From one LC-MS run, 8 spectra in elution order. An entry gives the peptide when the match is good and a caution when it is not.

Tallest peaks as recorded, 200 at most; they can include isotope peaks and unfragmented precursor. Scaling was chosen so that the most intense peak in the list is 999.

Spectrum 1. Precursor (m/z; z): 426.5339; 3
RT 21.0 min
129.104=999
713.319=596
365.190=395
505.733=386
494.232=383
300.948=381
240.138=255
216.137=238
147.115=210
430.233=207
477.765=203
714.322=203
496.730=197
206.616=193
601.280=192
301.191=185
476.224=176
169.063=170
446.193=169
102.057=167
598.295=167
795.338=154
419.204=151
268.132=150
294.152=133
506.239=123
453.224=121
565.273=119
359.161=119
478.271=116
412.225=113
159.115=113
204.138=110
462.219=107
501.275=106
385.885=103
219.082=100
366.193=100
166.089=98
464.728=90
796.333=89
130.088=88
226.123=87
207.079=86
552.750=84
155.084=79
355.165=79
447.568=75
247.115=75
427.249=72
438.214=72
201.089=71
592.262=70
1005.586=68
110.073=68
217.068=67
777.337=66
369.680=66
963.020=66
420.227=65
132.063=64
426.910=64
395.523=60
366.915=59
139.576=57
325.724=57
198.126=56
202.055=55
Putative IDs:
1. [Glu->pyro-Glu]-EGVSKDDAEAM[Oxidation]K | medium, 75%
Interpreted peaks: 102.057 immonium E, 129.104 y1-H2O, 130.088 y1-NH3, 147.115 y1, 169.063 b2, 240.138 a3, 268.132 b3, 294.152 y2, 301.191 y3-CH4SO, 355.165 b4, 359.161 int(KDD), 365.190 y3, 366.193 y3 13C, 430.233 y4-CH4SO, 446.193 int(SKDD), 462.219 y8++, 476.224 y4-H2O, 494.232 y4, 496.730 y9-H2O++, 501.275 y5-CH4SO, 505.733 y9++, 506.239 y9++ 13C, 565.273 y5, 598.295 b6, 713.319 b7, 714.322 b7 13C

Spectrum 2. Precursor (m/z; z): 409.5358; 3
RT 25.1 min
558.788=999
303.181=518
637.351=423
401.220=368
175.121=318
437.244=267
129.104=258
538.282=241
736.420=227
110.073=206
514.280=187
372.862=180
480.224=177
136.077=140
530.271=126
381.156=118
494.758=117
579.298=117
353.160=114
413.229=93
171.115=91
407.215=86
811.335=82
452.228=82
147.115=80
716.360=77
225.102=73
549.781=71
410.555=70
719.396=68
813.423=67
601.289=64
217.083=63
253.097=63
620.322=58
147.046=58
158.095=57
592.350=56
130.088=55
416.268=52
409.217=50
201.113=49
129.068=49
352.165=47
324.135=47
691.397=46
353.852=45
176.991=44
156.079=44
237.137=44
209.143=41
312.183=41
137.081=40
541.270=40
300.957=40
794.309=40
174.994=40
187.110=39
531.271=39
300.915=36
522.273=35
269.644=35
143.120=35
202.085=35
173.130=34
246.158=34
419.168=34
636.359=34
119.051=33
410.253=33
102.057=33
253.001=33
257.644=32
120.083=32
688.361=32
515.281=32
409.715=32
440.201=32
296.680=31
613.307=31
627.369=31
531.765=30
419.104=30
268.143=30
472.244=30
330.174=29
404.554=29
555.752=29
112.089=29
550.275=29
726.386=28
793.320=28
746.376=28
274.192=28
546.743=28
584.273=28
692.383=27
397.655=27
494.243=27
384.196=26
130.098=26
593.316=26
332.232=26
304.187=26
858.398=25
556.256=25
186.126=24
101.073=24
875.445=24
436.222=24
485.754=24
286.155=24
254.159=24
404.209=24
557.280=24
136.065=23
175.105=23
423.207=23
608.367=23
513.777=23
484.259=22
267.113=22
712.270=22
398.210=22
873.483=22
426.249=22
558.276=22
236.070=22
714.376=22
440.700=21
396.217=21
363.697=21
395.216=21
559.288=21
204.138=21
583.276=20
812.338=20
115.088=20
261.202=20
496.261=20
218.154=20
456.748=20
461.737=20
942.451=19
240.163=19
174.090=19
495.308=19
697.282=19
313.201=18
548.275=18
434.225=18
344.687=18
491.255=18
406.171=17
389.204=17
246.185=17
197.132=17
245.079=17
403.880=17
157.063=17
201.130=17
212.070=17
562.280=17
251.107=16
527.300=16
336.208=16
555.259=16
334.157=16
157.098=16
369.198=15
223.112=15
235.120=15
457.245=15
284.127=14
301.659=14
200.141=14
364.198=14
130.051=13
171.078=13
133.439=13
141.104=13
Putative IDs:
1. VN[Deamidated]HETDNIGAR | fairly high, 85%
2. VNHETDN[Deamidated]IGAR | very low, 10%
Elemental formula: C49H79N17O20
Intensity explained: 17%
Backbone bonds with an ion: 7 of 10
Stretches of unproven order: V1-H3, T5-D6
Interpreted peaks for the first candidate: 102.057 immonium E, 110.073 immonium H, 112.089 immonium R-NH3, 158.095 y1-NH3, 175.121 y1, 187.110 a2, 246.158 y2, 286.155 y3-NH3, 303.181 y3, 304.187 y3 13C, 334.157 b3-H2O, 352.165 b3, 397.655 b7-NH3++, 406.171 b7++, 416.268 y4, 555.259 y10-H2O++, 555.752 y10-NH3++, 556.256 y10-NH3++ 13C, 697.282 b6, 746.376 y7, 793.320 b7-H2O, 794.309 b7-NH3, 811.335 b7, 812.338 b7 13C, 858.398 y8-NH3, 875.445 y8

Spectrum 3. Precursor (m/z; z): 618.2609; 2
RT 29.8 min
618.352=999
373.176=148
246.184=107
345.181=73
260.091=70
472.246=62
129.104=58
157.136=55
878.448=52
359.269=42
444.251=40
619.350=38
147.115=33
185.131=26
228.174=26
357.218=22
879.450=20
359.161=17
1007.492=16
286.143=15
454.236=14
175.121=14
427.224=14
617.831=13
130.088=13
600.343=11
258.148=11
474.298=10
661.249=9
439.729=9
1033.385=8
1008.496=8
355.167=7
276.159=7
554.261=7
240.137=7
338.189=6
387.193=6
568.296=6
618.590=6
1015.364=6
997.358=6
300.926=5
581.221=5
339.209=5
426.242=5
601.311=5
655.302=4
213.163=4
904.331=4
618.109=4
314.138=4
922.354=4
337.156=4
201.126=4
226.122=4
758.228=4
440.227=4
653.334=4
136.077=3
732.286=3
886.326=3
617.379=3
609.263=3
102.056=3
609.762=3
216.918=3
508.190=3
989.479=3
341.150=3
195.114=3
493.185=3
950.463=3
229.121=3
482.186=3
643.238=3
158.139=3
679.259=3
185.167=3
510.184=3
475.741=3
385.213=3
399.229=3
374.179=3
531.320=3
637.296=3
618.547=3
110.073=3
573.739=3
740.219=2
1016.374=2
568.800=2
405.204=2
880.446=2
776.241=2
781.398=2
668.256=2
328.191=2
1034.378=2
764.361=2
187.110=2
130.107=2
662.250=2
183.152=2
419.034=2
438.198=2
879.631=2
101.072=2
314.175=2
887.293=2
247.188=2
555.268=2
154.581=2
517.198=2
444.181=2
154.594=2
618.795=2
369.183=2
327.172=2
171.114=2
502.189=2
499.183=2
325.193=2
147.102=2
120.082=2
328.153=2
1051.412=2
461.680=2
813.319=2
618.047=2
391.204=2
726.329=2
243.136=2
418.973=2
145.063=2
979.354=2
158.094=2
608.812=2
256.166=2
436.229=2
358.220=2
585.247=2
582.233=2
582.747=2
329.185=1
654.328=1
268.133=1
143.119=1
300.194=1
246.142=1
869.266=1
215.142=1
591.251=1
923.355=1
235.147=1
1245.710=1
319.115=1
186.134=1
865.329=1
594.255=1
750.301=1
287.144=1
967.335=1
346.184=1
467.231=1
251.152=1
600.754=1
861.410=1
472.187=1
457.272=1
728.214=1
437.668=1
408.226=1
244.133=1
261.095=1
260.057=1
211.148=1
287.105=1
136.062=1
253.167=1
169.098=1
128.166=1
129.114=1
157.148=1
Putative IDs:
1. ALEGDASYEEK with an aluminium ion in place of three protons (+23.958 Da) (unlocalised) | medium, 75%
Interpreted peaks: 102.056 immonium E, 129.104 y1-H2O, 130.088 y1-NH3, 130.107 y1-H2O 13C, 136.077 immonium Y, 147.115 y1, 157.136 a2, 158.139 a2 13C, 185.131 b2, 186.134 b2 13C, 258.148 y2-H2O, 276.159 y2, 314.175 b3, 328.153 y5++, 387.193 y3-H2O, 405.204 y3, 461.680 y8++, 482.186 a5, 510.184 b5, 517.198 y9-H2O++, 573.739 y10-H2O++, 581.221 b6, 582.747 y10++, 609.263 prec-H2O++, 609.762 prec-H2O++ 13C, 637.296 y5-H2O, 655.302 y5, 668.256 b7, 865.329 y7, 904.331 y8-H2O, 922.354 y8, 923.355 y8 13C, 1033.385 y9-H2O

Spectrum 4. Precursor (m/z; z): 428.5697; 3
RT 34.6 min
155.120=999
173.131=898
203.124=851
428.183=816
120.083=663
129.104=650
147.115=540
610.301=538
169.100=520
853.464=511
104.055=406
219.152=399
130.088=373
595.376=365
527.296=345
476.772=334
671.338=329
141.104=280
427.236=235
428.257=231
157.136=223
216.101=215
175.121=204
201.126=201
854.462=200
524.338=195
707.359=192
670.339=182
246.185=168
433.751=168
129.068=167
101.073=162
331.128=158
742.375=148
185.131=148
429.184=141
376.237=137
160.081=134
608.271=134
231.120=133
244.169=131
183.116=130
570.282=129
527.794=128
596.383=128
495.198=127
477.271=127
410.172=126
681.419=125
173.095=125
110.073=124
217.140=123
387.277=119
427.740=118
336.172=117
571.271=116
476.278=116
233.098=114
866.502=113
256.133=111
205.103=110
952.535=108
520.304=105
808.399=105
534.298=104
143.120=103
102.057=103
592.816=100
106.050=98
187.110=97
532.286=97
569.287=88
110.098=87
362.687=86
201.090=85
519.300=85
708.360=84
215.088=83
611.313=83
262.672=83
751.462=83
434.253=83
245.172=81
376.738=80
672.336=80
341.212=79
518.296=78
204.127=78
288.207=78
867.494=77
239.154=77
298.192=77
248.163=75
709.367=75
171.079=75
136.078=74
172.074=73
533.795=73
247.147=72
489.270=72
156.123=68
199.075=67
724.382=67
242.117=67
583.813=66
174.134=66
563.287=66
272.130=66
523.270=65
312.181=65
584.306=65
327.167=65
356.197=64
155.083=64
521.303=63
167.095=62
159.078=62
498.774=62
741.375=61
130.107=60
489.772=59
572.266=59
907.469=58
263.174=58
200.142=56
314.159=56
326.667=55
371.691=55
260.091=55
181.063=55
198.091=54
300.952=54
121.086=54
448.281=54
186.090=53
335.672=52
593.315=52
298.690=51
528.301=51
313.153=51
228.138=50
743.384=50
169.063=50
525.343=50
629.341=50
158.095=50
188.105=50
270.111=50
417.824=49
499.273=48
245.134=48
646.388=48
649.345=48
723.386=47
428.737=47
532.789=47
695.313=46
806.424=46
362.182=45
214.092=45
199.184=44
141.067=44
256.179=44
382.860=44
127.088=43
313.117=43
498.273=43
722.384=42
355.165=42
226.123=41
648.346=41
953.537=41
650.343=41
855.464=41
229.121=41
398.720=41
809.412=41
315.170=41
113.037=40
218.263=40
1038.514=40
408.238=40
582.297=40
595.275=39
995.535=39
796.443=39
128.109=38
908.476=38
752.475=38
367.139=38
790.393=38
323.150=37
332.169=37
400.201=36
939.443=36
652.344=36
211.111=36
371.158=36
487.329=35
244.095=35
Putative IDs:
1. VMTVGDH[Carbamidomethyl]QLVK | medium, 70%
Interpreted peaks: 101.073 immonium Q, 104.055 immonium M, 110.073 immonium H, 129.104 y1-H2O, 130.088 y1-NH3, 130.107 y1-H2O 13C, 147.115 y1, 203.124 a2, 204.127 a2 13C, 231.120 b2, 244.169 y4++, 246.185 y2, 272.130 int(VGD), 314.159 b3-H2O, 332.169 b3, 341.212 y5++, 367.139 int(GDH[Carbamidomethyl]), 476.772 y8++, 477.271 y8++ 13C, 487.329 y4, 518.296 y9-H2O++, 527.296 y9++, 527.794 y9++ 13C, 528.301 y9++ 13C2, 583.813 y10-H2O++, 584.306 y10-NH3++, 592.816 y10++, 593.315 y10++ 13C, 681.419 y5, 796.443 y6, 853.464 y7, 854.462 y7 13C, 855.464 y7 13C2, 952.535 y8, 953.537 y8 13C, 1038.514 b9

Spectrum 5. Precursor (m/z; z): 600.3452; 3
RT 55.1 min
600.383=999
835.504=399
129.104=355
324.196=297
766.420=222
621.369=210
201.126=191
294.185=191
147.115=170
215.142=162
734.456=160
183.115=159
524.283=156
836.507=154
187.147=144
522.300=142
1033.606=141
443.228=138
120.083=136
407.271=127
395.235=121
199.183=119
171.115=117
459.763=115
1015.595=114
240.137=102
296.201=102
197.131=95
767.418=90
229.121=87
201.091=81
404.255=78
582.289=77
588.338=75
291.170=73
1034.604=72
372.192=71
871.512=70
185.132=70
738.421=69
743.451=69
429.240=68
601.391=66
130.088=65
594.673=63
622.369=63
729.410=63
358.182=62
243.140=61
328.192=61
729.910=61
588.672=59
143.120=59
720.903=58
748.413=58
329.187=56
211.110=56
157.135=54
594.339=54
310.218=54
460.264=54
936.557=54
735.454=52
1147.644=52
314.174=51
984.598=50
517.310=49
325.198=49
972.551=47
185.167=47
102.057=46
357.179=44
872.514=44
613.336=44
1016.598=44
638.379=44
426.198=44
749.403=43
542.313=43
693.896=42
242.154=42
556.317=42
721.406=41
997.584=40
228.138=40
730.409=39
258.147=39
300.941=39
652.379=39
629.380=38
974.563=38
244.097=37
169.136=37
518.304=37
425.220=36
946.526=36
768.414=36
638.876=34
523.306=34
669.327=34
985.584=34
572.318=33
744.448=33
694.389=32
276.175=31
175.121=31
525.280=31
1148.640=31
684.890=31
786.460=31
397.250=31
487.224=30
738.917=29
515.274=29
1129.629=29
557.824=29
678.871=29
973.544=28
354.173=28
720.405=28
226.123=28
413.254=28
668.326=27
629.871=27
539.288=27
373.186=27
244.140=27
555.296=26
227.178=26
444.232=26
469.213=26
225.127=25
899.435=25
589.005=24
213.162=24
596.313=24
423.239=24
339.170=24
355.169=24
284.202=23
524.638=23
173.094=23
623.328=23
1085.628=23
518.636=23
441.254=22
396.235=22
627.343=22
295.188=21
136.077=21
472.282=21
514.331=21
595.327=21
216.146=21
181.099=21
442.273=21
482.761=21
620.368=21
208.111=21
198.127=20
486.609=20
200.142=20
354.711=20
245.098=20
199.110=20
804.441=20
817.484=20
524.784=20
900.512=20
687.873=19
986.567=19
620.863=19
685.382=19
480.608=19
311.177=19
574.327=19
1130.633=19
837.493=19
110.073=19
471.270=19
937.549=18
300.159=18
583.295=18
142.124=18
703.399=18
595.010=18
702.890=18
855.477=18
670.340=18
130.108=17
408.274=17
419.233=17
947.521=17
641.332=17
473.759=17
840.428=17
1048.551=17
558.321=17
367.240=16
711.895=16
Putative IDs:
1. [Glu->pyro-Glu]-EVIAEKNPTTLVDIFK | very low, 30%
Interpreted peaks: 102.057 immonium E, 120.083 immonium F, 129.104 y1-H2O, 130.088 y1-NH3, 130.108 y1-H2O 13C, 147.115 y1, 157.135 int(IA-CO), 171.115 int(PT-CO), 173.094 int(AE-CO), 181.099 int(PT-H2O), 183.115 a2, 185.132 int(IA), 185.167 int(VI-CO), 187.147 int(TL-CO), 197.131 int(TL-H2O), 199.110 int(PT), 201.091 int(AE), 201.126 int(DI-CO), 211.110 b2, 213.162 int(VI), 215.142 int(TL), 216.146 int(TL) 13C, 229.121 int(DI), 240.137 int(EK-H2O), 258.147 int(EK), 276.175 y2-H2O, 284.202 int(VIA), 294.185 y2, 295.188 y2 13C, 296.201 a3, 300.159 int(PTT), 311.177 int(AEK-H2O), 314.174 int(IAE), 324.196 b3, 325.198 b3 13C, 328.192 int(LVD), 329.187 int(AEK), 367.240 a4, 372.192 int(EKN), 395.235 b4, 396.235 b4 13C, 407.271 y3, 408.274 y3 13C, 423.239 b8-H2O++, 429.240 int(TLVD), 441.254 int(KNPT), 442.273 int(IAEK), 443.228 int(AEKN), 444.232 int(AEKN) 13C, 473.759 b9-H2O++, 482.761 b9++, 517.310 y9++, 522.300 y4, 523.306 y4 13C, 524.283 b10-H2O++, 524.784 b10-H2O++ 13C, 574.327 y10++, 594.339 prec-H2O+++, 594.673 prec-H2O+++ 13C, 595.010 prec-H2O+++ 13C2, 621.369 y5, 622.369 y5 13C, 627.343 int(PTTLVD), 629.871 y11-NH3++, 638.379 y11++, 638.876 y11++ 13C, 652.379 b6, 687.873 b13-H2O++, 693.896 y12-H2O++, 694.389 y12-NH3++, 729.410 y13-H2O++, 729.910 y13-H2O++ 13C, 730.409 y13-H2O++ 13C2, 734.456 y6, 735.454 y6 13C, 738.421 y13++, 738.917 y13++ 13C, 748.413 b7-H2O, 766.420 b7, 767.418 b7 13C, 835.504 y7, 836.507 y7 13C, 936.557 y8, 1015.595 y9-H2O, 1016.598 y9-H2O 13C, 1033.606 y9, 1034.604 y9 13C, 1048.551 b10-NH3, 1147.644 y10, 1148.640 y10 13C

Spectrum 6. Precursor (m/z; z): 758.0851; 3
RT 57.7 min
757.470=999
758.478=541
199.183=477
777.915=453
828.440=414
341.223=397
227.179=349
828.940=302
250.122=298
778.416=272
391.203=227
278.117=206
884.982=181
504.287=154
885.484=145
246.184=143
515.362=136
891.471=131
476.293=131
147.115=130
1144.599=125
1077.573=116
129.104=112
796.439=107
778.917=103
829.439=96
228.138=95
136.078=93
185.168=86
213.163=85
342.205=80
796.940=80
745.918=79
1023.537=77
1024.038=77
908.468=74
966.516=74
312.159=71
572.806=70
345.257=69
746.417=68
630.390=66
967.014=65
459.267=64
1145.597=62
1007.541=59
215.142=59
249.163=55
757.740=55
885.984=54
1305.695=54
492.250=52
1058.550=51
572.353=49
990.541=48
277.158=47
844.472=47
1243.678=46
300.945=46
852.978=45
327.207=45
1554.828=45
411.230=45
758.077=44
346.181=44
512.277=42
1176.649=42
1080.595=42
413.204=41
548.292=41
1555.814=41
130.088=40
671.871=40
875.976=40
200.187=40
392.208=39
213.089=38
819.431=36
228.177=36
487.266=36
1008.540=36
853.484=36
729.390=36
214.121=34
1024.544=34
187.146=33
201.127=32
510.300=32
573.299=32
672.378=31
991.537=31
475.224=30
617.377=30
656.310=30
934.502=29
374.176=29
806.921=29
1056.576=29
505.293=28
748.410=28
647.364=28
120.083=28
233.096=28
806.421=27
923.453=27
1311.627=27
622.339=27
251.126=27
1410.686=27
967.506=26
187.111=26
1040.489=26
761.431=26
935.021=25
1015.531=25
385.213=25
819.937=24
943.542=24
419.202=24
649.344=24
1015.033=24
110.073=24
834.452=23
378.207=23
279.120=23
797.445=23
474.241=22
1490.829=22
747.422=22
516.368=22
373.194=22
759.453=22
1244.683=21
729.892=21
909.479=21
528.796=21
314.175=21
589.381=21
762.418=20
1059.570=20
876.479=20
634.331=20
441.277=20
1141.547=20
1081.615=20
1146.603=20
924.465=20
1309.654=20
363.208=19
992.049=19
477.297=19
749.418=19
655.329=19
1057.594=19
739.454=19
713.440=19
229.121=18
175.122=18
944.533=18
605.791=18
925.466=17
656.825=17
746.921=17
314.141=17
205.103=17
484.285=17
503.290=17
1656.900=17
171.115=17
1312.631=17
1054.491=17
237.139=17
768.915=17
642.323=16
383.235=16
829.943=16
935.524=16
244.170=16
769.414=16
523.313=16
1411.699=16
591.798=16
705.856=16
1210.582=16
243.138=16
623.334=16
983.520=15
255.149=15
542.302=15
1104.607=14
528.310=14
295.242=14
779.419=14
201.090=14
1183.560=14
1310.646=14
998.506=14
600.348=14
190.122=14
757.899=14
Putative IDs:
1. LLNYITPDVVHVM[Oxidation]MN[Deamidated]GIVVK | medium, 80%
2. LLNYITPDVVHVMM[Oxidation]N[Deamidated]GIVVK | very low, 15%
Interpreted peaks for the first candidate: 110.073 immonium H, 129.104 y1-H2O, 130.088 y1-NH3, 136.078 immonium Y, 147.115 y1, 171.115 int(GI), 185.168 int(IV-CO), 187.146 int(IT-CO), 199.183 a2, 200.187 a2 13C, 213.089 int(PD), 213.163 int(IV), 215.142 int(IT), 227.179 b2, 228.138 int(LN), 237.139 int(VH), 246.184 y2, 249.163 int(YI-CO), 250.122 int(NY-CO), 251.126 int(NY-CO) 13C, 277.158 int(YI), 278.117 int(NY), 279.120 int(NY) 13C, 312.159 int(PDV), 314.141 int(TPD), 314.175 int(DVV), 341.223 b3, 345.257 y3, 378.207 int(YIT), 385.213 int(N[Deamidated]GIV), 391.203 int(LNY), 392.208 int(LNY) 13C, 411.230 int(PDVV), 476.293 a4, 477.297 a4 13C, 487.266 b4-NH3, 492.250 int(NYIT), 504.287 b4, 505.293 b4 13C, 515.362 y5, 516.368 y5 13C, 548.292 int(PDVVH), 572.806 y10++, 589.381 a5, 600.348 b5-NH3, 617.377 b5, 622.339 y11++, 630.390 y6, 647.364 int(PDVVHV), 671.871 y12++, 672.378 y12++ 13C, 729.390 y13++, 729.892 y13++ 13C, 745.918 y14-CH4SO++, 746.417 y14-CH4SO++ 13C, 746.921 y14-CH4SO++ 13C2, 747.422 y14-CH4SO++ 13C3, 761.431 y7, 768.915 y14-H2O++, 769.414 y14-H2O++ 13C, 777.915 y14++, 778.416 y14++ 13C, 778.917 y14++ 13C2, 779.419 y14++ 13C3, 796.439 y15-CH4SO++, 796.940 y15-CH4SO++ 13C, 797.445 y15-CH4SO++ 13C2, 819.431 y15-H2O++, 819.937 y15-H2O++ 13C, 828.440 y15++, 828.940 y15++ 13C, 829.439 y15++ 13C2, 829.943 y15++ 13C3, 844.472 y8-CH4SO, 852.978 y16-CH4SO++, 853.484 y16-CH4SO++ 13C, 875.976 y16-H2O++, 876.479 y16-H2O++ 13C, 884.982 y16++, 885.484 y16++ 13C, 885.984 y16++ 13C2, 908.468 y8, 909.479 y8 13C, 943.542 y9-CH4SO, 966.516 y17++, 967.014 y17++ 13C, 991.537 y18-CH4SO++, 1007.541 y9, 1008.540 y9 13C, 1015.033 y18-NH3++, 1015.531 y18-NH3++ 13C, 1023.537 y18++, 1024.038 y18++ 13C, 1024.544 y18++ 13C2, 1080.595 y10-CH4SO, 1144.599 y10, 1145.597 y10 13C, 1146.603 y10 13C2, 1243.678 y11, 1244.683 y11 13C, 1490.829 y14-CH4SO, 1554.828 y14

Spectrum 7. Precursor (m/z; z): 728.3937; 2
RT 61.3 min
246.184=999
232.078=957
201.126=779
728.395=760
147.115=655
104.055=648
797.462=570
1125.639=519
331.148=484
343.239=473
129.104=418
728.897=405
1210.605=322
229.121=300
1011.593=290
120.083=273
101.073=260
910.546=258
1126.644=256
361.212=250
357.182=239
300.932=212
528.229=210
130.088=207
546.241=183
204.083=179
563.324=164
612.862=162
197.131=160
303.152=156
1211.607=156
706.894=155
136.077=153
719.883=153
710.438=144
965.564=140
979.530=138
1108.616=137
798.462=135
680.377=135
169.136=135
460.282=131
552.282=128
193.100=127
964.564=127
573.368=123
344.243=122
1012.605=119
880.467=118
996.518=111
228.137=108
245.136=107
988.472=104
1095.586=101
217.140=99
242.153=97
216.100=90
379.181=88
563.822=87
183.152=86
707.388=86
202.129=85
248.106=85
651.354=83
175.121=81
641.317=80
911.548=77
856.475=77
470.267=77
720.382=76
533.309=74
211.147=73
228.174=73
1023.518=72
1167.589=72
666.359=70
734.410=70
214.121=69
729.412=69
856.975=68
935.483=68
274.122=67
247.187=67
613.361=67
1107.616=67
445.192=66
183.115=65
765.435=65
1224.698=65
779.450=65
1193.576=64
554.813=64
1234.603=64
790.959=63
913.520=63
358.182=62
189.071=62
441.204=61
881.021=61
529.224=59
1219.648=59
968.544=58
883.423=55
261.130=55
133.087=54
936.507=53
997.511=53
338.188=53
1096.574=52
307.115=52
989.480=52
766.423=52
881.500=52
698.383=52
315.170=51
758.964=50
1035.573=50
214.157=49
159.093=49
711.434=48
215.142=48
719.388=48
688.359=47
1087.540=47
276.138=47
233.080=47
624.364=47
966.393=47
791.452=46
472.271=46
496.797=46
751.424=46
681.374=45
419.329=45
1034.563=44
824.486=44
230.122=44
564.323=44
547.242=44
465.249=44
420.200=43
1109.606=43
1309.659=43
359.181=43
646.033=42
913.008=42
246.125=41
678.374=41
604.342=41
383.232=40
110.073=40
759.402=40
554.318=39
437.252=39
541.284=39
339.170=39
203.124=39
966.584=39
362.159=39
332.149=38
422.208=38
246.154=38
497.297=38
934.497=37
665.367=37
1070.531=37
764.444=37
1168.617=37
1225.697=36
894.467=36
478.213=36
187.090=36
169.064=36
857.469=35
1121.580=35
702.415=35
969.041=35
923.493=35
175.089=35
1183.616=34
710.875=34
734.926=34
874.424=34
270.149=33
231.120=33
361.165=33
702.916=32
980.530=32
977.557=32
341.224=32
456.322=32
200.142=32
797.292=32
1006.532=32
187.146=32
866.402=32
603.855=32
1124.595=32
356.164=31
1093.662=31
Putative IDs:
1. [Carbamyl]-GMVNTISHLVDVK | fairly high, 90%
Elemental formula: C62H106N18O20S
Intensity explained: 57%
Backbone bonds with an ion: 11 of 12
Stretches of unproven order: S7-H8
Interpreted peaks: 104.055 immonium M, 110.073 immonium H, 129.104 y1-H2O, 130.088 y1-NH3, 147.115 y1, 183.115 int(IS-H2O), 187.146 int(TI-CO), 197.131 int(TI-H2O), 201.126 int(IS), 202.129 int(IS) 13C, 203.124 int(MV-CO), 204.083 a2, 214.121 int(VN), 215.142 int(TI), 216.100 int(NT), 228.174 y2-H2O, 231.120 int(MV), 232.078 b2, 233.080 b2 13C, 246.184 y2, 247.187 y2 13C, 303.152 a3, 315.170 int(VNT), 331.148 b3, 332.149 b3 13C, 338.188 int(ISH), 361.212 y3, 445.192 b4, 460.282 y4, 465.249 int(HLVD), 528.229 b5-H2O, 546.241 b5, 547.242 b5 13C, 554.318 y10-H2O++, 554.813 y10-NH3++, 563.324 y10++, 563.822 y10++ 13C, 564.323 y10++ 13C2, 573.368 y5, 603.855 y11-H2O++, 604.342 y11-NH3++, 612.862 y11++, 613.361 y11++ 13C, 641.317 b6-H2O, 678.374 y12++, 719.388 prec-H2O++, 719.883 prec-NH3++, 720.382 prec-NH3++ 13C, 728.395 prec++, 728.897 prec++ 13C, 779.450 y7-H2O, 797.462 y7, 798.462 y7 13C, 883.423 b8, 910.546 y8, 911.548 y8 13C, 1011.593 y9, 1012.605 y9 13C, 1108.616 y10-NH3, 1125.639 y10, 1126.644 y10 13C, 1193.576 b11-NH3, 1210.605 b11, 1211.607 b11 13C

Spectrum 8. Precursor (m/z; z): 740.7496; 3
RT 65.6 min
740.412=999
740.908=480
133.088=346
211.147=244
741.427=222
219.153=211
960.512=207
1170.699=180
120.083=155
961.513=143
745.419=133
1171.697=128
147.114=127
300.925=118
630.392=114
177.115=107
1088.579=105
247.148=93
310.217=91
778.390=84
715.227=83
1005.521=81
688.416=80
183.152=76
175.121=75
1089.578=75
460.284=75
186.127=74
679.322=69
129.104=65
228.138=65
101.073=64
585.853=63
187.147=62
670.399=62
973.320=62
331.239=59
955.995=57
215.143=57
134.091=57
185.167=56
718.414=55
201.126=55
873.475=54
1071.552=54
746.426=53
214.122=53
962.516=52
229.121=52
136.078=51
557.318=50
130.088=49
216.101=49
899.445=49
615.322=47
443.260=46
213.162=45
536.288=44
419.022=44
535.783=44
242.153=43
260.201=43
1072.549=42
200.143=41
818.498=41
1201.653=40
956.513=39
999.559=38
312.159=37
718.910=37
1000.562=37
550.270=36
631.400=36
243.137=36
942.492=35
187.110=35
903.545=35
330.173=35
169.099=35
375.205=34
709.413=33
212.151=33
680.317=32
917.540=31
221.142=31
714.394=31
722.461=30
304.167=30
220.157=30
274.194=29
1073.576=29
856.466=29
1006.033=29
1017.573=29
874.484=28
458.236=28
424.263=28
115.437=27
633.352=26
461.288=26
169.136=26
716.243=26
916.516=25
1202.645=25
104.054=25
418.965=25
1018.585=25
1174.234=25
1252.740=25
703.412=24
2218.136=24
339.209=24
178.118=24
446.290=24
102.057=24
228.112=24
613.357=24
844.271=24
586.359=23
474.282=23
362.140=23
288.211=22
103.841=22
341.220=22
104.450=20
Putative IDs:
1. VFGGLTLLDTLQSQDGIEALK isolated at M+2 | high, 99%
Elemental formula: C99H164N24O33
Intensity explained: 33%
Backbone bonds with an ion: 15 of 20
Stretches of unproven order: V1-F2, G4-L5, T6-L7, L8-D9, G16-I17
Interpreted peaks: 101.073 immonium Q, 102.057 immonium E, 120.083 immonium F, 129.104 y1-H2O, 130.088 y1-NH3, 147.114 y1, 219.153 a2, 220.157 a2 13C, 228.138 int(GGL), 247.148 b2, 260.201 y2, 304.167 b3, 331.239 y3, 375.205 int(FGGL), 443.260 y4-NH3, 460.284 y4, 461.288 y4 13C, 474.282 b5, 535.783 y10-H2O++, 536.288 y10-H2O++ 13C, 557.318 b6-H2O, 613.357 y6-NH3, 630.392 y6, 631.400 y6 13C, 670.399 b7-H2O, 688.416 b7, 745.419 y7, 746.426 y7 13C, 856.466 y8-NH3, 873.475 y8, 874.484 y8 13C, 916.516 b9, 942.492 y9-H2O, 960.512 y9, 961.513 y9 13C, 962.516 y9 13C2, 999.559 b10-H2O, 1000.562 b10-H2O 13C, 1017.573 b10, 1018.585 b10 13C, 1071.552 y10-NH3, 1072.549 y10-NH3 13C, 1088.579 y10, 1089.578 y10 13C, 1201.653 y11

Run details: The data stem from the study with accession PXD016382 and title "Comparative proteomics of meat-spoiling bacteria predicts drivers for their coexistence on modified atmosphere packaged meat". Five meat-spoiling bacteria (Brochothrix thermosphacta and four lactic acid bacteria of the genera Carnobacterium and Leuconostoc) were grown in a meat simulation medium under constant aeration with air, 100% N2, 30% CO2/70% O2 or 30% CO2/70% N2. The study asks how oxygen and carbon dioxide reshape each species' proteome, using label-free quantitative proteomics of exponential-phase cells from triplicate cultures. Conditions of this sample: material: bacterial cells; medium: meat simulation medium; time: exponential growth phase. Protease: trypsin. Mass spectrometer: Q Exactive HF-X. Fragmentation method: HCD.